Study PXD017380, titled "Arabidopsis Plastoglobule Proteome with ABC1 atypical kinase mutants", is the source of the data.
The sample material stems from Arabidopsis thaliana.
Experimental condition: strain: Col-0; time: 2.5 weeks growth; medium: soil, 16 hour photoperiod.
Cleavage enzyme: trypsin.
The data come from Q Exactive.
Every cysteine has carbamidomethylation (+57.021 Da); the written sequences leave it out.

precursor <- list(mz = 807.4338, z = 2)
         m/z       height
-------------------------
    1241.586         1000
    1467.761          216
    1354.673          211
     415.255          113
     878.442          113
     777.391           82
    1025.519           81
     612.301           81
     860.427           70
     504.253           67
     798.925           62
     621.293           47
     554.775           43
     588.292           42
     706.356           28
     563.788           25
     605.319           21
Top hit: RVDFSTATFTDILK (confidence 99%)
PTMs: none | Formula: C73H116N18O23 | Calculated monoisotopic mass: 1612.8461 Da | Mass error: +4.3 ppm | Bond coverage: 9 of 13 | Measured neutral mass: 1612.853 Da
Peak assignments: b(9)-H2O++ = 504.253, b(10)-H2O++ = 554.775, b(10)++ = 563.788, b(5)-NH3 = 588.292, b(5) = 605.319, b(11)-H2O++ = 612.301, b(11)++ = 621.293, b(6) = 706.356, b(7) = 777.391, prec-NH3++ = 798.925, b(8)-H2O = 860.427, b(8) = 878.442, b(9) = 1025.519, b(11) = 1241.586, b(12) = 1354.673, b(13) = 1467.761